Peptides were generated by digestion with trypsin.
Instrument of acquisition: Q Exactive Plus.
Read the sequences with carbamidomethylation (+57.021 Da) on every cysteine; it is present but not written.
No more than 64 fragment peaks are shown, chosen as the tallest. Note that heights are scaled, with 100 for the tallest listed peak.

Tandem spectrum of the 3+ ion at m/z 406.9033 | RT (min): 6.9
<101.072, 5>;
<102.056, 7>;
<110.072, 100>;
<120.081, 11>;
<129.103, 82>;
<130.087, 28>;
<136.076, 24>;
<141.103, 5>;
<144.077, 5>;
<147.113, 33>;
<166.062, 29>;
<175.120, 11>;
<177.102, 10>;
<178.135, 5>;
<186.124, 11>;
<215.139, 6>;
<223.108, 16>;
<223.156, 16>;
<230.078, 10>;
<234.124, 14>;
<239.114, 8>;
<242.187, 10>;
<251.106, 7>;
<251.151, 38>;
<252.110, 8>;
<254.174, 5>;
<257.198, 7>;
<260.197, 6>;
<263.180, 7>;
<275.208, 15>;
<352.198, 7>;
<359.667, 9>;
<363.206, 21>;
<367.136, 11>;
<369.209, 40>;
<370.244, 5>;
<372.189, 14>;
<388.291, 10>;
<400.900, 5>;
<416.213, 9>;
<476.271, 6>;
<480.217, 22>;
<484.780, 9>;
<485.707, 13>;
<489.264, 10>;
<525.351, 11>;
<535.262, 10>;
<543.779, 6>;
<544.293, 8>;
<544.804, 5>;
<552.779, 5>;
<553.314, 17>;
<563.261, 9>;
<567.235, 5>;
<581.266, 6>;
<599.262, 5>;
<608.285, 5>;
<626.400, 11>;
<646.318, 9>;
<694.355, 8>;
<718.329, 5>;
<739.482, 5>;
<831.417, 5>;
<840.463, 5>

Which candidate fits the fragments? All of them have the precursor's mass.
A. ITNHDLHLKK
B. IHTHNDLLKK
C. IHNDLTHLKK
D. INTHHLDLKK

Answer: C, IHNDLTHLKK. The counts of b and y ions that match are 11 for A, 12 for B, 15 for C and 6 for D.

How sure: very strong
Fragment annotation: 110.072 = H immonium | 129.103 = y1-H2O | 130.087 = y1-NH3 | 147.113 = y1 | 215.139 = int(LT) | 223.156 = a2 | 230.078 = int(ND) | 239.114 = int(TH) | 242.187 = int(LK) | 251.151 = b2 | 252.110 = int(HN) | 257.198 = y2-H2O | 263.180 = y4 2+ | 275.208 = y2 | 352.198 = int(LTH) | 367.136 = int(HND) | 369.209 = y9 3+ | 370.244 = y6 2+ | 388.291 = y3 | 400.900 = parent-H2O 3+ | 416.213 = b7 2+ | 476.271 = y8-NH3 2+ | 480.217 = b4 | 484.780 = y8 2+ | 525.351 = y4 | 544.804 = y9-NH3 2+ | 553.314 = y9 2+ | 626.400 = y5 | 694.355 = b6 | 739.482 = y6 | 831.417 = b7